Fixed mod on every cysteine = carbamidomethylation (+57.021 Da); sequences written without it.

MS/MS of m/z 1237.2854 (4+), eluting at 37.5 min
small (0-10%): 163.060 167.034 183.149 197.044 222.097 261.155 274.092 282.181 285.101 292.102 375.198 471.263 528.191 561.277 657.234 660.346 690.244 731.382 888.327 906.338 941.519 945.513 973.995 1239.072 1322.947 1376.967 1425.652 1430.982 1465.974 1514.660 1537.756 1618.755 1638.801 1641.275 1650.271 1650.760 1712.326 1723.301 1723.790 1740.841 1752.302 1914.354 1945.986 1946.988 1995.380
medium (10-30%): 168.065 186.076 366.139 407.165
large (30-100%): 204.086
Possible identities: unassigned
Neutral mass: 4945.112 Da

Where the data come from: Enzymatic digestion was performed using trypsin. Which fragmentation method? HCD.